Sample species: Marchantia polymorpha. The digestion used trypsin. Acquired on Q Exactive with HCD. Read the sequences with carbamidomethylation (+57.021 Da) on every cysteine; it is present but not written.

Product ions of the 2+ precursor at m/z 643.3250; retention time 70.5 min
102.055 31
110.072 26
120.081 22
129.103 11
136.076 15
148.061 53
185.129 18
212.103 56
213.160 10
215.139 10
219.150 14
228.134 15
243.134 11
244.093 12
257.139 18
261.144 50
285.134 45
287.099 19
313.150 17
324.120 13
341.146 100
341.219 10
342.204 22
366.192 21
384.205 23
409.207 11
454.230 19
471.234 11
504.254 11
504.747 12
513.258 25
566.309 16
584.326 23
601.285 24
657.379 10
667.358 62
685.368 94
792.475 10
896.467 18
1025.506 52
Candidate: HFVSLTPNELE, 0.99
PTMs: none | Elemental formula: C58H88N14O19 | Calculated mass: 1284.6350 Da | Mass error: +0.3 ppm | Share of listed intensity explained: 83% | Cleavages seen: 8 of 10 | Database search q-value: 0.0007 | Precursor neutral mass: 1284.635 Da | Peptide ends: one end was not made by the enzyme | Residues whose order the peaks leave open: H1-F2, P7-N8
Peak labels: 341.146 (int PNE) | 685.368 (b6) | 667.358 (b6-H2O) | 212.103 (int PN) | 148.061 (y1) | 1025.506 (b9) | 261.144 (y2) | 285.134 (b2) | 102.055 (imm. E) | 110.072 (imm. H) | 513.258 (b9^2+) | 601.285 (y5) | 584.326 (b5) | 384.205 (b3) | 120.081 (imm. F) | 366.192 (b3-H2O) | 454.230 (int PNEL) | 257.139 (a2) | 896.467 (b8) | 313.150 (int TPN) | 566.309 (b5-H2O) | 244.093 (int NE) | 504.747 (b9-NH3^2+) | 504.254 (b9-H2O^2+) | 243.134 (y2-H2O) | 471.234 (b4) | 215.139 (int LT)